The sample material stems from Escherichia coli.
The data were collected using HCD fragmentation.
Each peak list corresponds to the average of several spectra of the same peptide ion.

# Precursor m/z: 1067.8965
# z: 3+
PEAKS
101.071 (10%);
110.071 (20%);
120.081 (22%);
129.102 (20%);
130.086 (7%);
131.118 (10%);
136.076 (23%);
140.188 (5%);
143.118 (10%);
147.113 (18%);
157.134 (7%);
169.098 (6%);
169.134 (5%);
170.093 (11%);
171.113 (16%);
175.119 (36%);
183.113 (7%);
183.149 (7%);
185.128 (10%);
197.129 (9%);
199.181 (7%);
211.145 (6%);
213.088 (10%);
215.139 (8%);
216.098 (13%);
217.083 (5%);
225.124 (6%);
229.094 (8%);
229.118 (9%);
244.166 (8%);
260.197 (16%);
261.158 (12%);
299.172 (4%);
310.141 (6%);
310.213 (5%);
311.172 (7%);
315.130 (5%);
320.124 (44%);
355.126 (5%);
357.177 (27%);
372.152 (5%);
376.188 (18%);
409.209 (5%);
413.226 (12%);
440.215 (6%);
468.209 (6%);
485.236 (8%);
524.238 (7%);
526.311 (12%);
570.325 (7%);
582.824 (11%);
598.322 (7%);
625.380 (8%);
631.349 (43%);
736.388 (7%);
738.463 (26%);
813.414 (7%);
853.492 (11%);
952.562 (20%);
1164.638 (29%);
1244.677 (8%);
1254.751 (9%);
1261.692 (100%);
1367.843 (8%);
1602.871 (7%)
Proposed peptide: IQDAGLSQISVTN[Deamidated]SAINNLPPDVDLVITHR, favoured; IQDAGLSQISVTNSAIN[Deamidated]NLPPDVDLVITHR, outside chance; IQDAGLSQISVTNSAINN[Deamidated]LPPDVDLVITHR, outside chance
The site of the modification is ambiguous.
Fragment matches (first sequence):
101.071	imm. Q
110.071	imm. H
143.118	internal GL-28
157.134	internal AI-28
171.113	internal GL
175.119	y1
183.149	internal LP-28
185.128	internal AI
197.129	internal IT-18
211.145	internal LP
213.088	internal PD
215.139	internal IT
216.098	internal SQ
217.083	internal TN[Deamidated]
225.124	b2-17
229.094	internal NN
229.118	internal DL
299.172	internal AIN
310.141	internal PPD
315.130	internal QDA
357.177	b3
372.152	internal QDAG
409.209	internal PPDV
413.226	y3
468.209	b5-17
485.236	b5
524.238	internal PPDVD
526.311	y4
570.325	a6
582.824	y10^2+
598.322	b6
625.380	y5
631.349	y11^2+
738.463	y6
813.414	b8
853.492	y7
952.562	y8
1164.638	y10
1244.677	y11-17
1261.692	y11
1602.871	y14